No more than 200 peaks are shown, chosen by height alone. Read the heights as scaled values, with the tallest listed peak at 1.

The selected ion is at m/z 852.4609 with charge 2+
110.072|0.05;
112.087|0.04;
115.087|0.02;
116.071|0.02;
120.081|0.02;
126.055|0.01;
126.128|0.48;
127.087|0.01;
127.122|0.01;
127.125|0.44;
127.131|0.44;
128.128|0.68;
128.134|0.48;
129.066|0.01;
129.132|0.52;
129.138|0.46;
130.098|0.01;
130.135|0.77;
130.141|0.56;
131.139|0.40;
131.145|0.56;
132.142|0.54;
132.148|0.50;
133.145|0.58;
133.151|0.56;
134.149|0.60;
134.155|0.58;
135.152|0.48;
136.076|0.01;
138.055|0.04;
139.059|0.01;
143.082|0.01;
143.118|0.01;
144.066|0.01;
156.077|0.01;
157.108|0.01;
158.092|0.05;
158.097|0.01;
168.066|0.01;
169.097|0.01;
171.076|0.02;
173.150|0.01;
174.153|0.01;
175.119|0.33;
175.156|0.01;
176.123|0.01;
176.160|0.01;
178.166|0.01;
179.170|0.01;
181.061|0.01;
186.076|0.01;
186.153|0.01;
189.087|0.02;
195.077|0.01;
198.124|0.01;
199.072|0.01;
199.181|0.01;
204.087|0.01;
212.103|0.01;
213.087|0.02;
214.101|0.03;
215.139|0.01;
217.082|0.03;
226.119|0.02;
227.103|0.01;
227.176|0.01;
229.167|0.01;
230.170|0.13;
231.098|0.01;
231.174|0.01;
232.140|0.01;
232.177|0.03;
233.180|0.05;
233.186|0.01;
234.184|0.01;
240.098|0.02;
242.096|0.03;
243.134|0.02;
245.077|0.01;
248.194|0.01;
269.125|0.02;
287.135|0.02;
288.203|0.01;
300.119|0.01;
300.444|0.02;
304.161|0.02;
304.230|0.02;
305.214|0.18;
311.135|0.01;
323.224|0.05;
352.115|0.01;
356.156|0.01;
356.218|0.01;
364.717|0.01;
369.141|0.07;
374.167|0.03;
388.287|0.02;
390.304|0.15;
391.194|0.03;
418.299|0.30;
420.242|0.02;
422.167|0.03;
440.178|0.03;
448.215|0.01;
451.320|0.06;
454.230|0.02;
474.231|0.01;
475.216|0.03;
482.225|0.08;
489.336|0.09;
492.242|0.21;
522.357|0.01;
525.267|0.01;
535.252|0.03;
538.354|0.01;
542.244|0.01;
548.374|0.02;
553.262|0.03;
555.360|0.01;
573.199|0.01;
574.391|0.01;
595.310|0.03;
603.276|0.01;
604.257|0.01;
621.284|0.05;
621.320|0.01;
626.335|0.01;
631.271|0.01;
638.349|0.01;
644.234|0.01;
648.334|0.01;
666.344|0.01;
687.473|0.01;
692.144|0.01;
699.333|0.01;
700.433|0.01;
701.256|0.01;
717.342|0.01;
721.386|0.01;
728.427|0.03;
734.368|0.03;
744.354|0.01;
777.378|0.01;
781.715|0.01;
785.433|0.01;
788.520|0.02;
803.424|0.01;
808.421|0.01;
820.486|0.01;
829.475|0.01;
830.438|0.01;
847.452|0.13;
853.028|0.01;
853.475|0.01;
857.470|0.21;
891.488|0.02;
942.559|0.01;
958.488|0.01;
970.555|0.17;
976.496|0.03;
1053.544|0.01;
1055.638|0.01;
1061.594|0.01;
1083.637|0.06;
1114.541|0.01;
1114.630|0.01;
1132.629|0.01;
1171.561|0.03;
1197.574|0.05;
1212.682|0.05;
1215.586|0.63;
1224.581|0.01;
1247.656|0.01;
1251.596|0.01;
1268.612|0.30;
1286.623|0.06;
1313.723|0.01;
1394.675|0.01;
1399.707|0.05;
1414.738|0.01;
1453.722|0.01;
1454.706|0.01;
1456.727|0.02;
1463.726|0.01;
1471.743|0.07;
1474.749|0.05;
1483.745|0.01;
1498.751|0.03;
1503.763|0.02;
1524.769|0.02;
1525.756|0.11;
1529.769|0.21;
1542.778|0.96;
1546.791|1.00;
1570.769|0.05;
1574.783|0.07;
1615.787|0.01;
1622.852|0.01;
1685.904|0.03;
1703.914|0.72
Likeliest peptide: (tmtpro)-LAE(-h2o)QELIETSER, probability 85%; else anything else, probability 15%
Modified residues: a TMTpro tag on the N-terminus and dehydration on E3
Chemical formula: C67[13C]7H123N17[15N]2O26
Monoisotopic mass: 1702.9062 Da
Precursor mass error: +0.6 ppm
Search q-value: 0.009
Precursor neutral mass: 1702.907 Da
Interpreted peaks: 175.12: y1 +R, 304.16: y2 +E, 391.19: y3 +S, 492.24: y4 +T, 621.28: y5 +E, 734.37: y6 +I, 847.45: y7 +L, 976.50: y8 +E, 1215.59: y10 +E(-h2o)Q, 1286.62: y11 +A, 418.30: b1 +(tmtpro)-L, 489.34: b2 +A, 728.43: b4 +E(-h2o)Q, 857.47: b5 +E, 970.56: b6 +L, 1083.64: b7 +I, 1212.68: b8 +E, 1313.72: b9 +T, 157.11: y1-H2O, 158.09: y1-NH3, 287.14: y2-NH3, 374.17: y3-NH3, 474.23: y4-H2O, 475.22: y4-NH3, 603.28: y5-H2O, 604.26: y5-NH3, 717.34: y6-NH3, 958.49: y8-H2O, 1197.57: y10-H2O, 1268.61: y11-H2O, 390.30: a1, 700.43: a4, 829.48: a5, 942.56: a6, 1055.64: a7, 1703.91: prec, 311.14: int. AE(-h2o)Q, 356.22: int. ELI, 369.14: int. E(-h2o)QE, 440.18: int. AE(-h2o)QE, 482.23: int. E(-h2o)QEL, 112.09: imm. R-NH3, 305.21: cleaved tag, 126.13: reporter, 127.12: reporter, 127.13: reporter, 127.13: reporter, 128.13: reporter, 128.13: reporter, 129.13: reporter, 129.14: reporter, 130.14: reporter, 130.14: reporter, 131.14: reporter, 131.15: reporter, 132.14: reporter, 132.15: reporter, 133.15: reporter, 133.15: reporter, 134.15: reporter, 134.16: reporter, 135.15: reporter, 176.12: y1 iso1

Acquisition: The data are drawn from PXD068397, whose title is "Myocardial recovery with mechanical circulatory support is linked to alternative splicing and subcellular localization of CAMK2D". The origin of the sample is Homo sapiens. The enzyme used for digestion was trypsin. The instrument in this experiment was Q Exactive HF-X. Peaks come from MaxQuant's processed lists, in which most multiply charged fragments are given as 1+.